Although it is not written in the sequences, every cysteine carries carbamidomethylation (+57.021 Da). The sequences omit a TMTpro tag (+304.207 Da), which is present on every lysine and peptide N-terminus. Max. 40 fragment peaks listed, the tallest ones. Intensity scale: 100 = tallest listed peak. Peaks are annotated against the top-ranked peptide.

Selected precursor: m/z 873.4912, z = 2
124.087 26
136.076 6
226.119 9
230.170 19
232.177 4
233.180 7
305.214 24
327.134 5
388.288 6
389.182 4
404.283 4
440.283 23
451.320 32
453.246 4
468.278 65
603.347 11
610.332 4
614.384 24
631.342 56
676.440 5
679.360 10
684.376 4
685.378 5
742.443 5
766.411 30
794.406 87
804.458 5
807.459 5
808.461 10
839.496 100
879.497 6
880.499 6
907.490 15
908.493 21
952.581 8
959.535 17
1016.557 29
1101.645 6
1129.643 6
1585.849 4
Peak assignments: y4 (839.496); b3 (794.406); b1 (468.278); b2 (631.342); y1 (451.320); a3 (766.411); y2 (614.384); tag ion (305.214); a1 (440.283); b4 (907.490); a2 (603.347); int. PQ (226.119); y5 (952.581); a4 iso1 (880.499); immonium Y (136.076); a4 (879.497); y3 (742.443); int. YY (327.134); int. PQY (389.182)
ID: YYYIPQYK - 99%
Modifications: only the fixed ones; Monoisotopic mass: 1744.9685 Da; Mass error: -0.4 ppm; Explained intensity: 72%; Backbone bonds with an ion: 7 of 7; Protein: NADH dehydrogenase [ubiquinone] 1 alpha subcomplex assembly factor 2 (NDUFAF2, Q8N183); Position in protein: 32-39; Protein's organism: Homo sapiens; Measured neutral mass: 1744.968 Da; Order not fixed by the main ion series: none

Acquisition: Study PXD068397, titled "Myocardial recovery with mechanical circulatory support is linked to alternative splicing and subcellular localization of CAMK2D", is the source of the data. Organism(s): Homo sapiens. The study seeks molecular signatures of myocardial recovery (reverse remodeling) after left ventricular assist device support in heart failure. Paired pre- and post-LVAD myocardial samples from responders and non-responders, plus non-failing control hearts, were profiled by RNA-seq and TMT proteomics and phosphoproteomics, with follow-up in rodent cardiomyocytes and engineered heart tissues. Proteolytic enzyme: trypsin. Instrument | Q Exactive HF-X. These are deconvoluted peaks, so an ion of higher charge, the precursor included, can appear at its 1+ m/z.